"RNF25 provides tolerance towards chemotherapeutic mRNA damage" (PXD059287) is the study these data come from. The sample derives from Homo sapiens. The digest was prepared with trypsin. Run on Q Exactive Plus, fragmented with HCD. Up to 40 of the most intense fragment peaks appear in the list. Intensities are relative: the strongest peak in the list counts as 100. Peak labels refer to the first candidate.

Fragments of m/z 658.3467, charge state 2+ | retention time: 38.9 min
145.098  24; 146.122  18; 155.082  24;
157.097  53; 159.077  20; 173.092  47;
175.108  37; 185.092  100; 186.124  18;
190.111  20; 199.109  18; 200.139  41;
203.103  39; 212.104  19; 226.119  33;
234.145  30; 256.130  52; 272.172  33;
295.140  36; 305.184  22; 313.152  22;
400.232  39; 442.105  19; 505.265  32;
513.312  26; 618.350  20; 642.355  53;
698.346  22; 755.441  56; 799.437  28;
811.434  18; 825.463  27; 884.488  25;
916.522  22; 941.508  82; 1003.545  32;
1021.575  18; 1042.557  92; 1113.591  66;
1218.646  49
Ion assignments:
| m/z | ion |
|---|---|
| 185.092 | b2-H2O |
| 1042.557 | y9 |
| 941.508 | y8 |
| 1113.591 | y10 |
| 755.441 | y6 |
| 642.355 | y5 |
| 256.130 | b3-H2O |
| 173.092 | internal TA |
| 203.103 | b2 |
| 400.232 | y3 |
| 175.108 | a2 |
| 226.119 | internal QP |
| 272.172 | y2 |
| 513.312 | y4 |
| 884.488 | y7 |
| 145.098 | internal TA-CO |
| 155.082 | internal TA-H2O |
| 159.077 | internal TG |
Suggested sequence: TTATGEIEIQPR (prob. 0.99)
PTMs: none
Calculated mass: 1314.6779 Da
Matched intensity: 59%
Cleavages seen: 9 of 11
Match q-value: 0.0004